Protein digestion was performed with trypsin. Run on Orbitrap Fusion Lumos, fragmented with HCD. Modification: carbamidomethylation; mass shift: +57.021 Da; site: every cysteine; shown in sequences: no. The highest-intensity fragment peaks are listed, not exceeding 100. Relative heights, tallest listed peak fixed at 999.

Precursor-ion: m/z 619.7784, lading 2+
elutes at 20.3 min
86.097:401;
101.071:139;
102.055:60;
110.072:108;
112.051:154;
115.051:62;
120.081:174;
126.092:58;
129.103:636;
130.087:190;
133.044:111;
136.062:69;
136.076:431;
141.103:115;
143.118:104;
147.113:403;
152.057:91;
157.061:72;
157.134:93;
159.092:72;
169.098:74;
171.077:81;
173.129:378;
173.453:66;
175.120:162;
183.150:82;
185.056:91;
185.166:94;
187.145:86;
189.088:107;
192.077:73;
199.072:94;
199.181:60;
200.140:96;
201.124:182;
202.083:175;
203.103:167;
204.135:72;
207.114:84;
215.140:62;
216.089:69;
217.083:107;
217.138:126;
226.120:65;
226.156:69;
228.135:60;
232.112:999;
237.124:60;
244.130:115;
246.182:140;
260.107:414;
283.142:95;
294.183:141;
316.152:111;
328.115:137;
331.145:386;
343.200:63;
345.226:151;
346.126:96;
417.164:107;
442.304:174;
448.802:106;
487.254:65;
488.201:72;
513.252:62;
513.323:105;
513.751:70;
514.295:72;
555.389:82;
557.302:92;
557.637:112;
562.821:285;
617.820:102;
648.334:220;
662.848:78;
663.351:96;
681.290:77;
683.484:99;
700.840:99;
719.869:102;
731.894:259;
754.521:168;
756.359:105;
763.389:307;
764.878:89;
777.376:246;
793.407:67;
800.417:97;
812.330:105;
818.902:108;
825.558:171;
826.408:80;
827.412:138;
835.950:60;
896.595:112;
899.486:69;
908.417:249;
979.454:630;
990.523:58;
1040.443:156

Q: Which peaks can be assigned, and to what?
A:
175.120,y1
345.226,y3
648.334,y6
777.376,y7
908.417,y8
979.454,y9
260.107,b2
331.145,b3
133.044,a1
232.112,a2
86.097,imm(L/I)
102.055,imm(E)

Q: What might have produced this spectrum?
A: CVAMESTDGLR, near certain

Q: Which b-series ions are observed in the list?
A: b2 and b3.

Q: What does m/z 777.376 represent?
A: The signal at m/z 777.376 corresponds to y7, namely the last 7 residues (ESTDGLR), charge 1+.